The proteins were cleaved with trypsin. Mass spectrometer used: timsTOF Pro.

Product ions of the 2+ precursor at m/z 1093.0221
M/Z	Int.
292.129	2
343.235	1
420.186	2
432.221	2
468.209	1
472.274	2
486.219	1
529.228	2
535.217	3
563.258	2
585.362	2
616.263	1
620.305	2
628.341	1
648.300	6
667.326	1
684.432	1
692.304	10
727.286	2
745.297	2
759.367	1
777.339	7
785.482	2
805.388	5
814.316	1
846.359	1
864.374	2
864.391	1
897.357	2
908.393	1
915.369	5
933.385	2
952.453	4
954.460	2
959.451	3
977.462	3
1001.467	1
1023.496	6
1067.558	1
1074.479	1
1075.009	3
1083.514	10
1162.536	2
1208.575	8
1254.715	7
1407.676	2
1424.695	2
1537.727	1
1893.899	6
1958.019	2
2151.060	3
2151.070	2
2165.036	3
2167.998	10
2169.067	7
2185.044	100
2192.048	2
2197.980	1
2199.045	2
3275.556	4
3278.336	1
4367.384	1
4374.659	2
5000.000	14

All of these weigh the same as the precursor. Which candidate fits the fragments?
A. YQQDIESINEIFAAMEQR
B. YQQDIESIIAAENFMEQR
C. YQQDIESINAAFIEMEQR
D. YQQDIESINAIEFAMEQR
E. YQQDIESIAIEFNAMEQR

YQQDIESINAAFIEMEQR, choice C.

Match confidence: almost certain, 99%
Assignments:
  292.129 b(2)
  420.186 b(3)
  432.221 y(3)
  486.219 QDIE internal
  535.217 b(4)
  563.258 y(4)
  620.305 a(5)
  648.300 b(5)
  692.304 y(5)
  777.339 b(6)
  805.388 y(6)
  846.359 b(7)-18
  864.374 b(7)
  952.453 y(7)
  959.451 b(8)-18
  977.462 b(8)
  1023.496 y(8)
  1074.479 b(9)-17
  1162.536 b(10)
  1208.575 y(10)
  1537.727 y(13)
  1893.899 y(16)